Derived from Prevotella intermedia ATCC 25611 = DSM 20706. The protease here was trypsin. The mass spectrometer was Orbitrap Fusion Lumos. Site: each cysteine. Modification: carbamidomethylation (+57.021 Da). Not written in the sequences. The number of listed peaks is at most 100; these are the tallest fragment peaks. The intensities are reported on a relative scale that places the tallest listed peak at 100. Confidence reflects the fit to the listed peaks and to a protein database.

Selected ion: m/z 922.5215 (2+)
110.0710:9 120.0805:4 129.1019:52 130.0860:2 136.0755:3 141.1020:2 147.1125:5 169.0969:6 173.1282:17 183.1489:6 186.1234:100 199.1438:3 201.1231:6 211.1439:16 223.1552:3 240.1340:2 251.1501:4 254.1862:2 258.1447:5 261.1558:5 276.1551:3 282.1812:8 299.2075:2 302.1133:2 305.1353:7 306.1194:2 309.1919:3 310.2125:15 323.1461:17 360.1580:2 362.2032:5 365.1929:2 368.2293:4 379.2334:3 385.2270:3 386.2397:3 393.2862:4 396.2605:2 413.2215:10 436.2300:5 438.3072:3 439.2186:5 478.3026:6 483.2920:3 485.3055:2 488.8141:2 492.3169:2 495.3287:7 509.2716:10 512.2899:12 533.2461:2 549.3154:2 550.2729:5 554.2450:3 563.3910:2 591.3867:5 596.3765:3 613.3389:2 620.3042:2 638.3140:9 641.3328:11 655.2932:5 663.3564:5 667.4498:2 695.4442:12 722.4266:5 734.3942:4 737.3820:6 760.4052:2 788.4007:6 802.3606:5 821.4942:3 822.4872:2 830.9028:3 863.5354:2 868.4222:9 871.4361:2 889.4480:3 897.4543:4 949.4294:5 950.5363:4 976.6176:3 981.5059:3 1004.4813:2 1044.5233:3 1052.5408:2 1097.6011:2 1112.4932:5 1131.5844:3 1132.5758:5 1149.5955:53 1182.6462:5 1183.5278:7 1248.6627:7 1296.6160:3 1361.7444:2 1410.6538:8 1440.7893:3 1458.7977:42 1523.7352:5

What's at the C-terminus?
Residue: lysine (K).

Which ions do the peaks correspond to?
immonium F 120.0805, y1-H2O 129.1019, y1-NH3 130.0860, y1 147.1125, a2 173.1282, b2 201.1231, b3-H2O 240.1340, b3 258.1447, y2 261.1558, int PAI 282.1812, int IGK 299.2075, int PLV 310.2125, int MVE 360.1580, y3 362.2032, b4-H2O 368.2293, b4 386.2397, int IGKP 396.2605, int PAIM 413.2215, int KPLV 438.3072, int PLVPA 478.3026, b5 483.2920, b10++ 488.8141, y4 509.2716, int PAIMV 512.2899, int PLVPAI 591.3867, b6 596.3765, y5-H2O 620.3042, y5 638.3140, int PAIMVE 641.3328, a7 667.4498, b7 695.4442, y6 737.3820, b9 863.5354, y7 868.4222, b10 976.6176, y8 981.5059, y9 1052.5408, y10-H2O 1131.5844, y10-NH3 1132.5758, y10 1149.5955, y11 1248.6627, y12 1361.7444, y13-H2O 1440.7893, y13 1458.7977

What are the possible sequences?
#1 SIGKPLVPAIMVEFTNK 0.99
Further peaks fit a co-eluting peptide: NAHLNIAYFFTDYEK [z=2] - y2 276.1551, b3 323.1461, b4 436.2300, y3 439.2186, b5 550.2729, y4 554.2450, y5 655.2932, b6 663.3564, b7 734.3942, y6 802.3606, b8 897.4543, y7 949.4294, b9 1044.5233, y8 1112.4932, y9 1183.5278, y10 1296.6160, y11 1410.6538, y12 1523.7352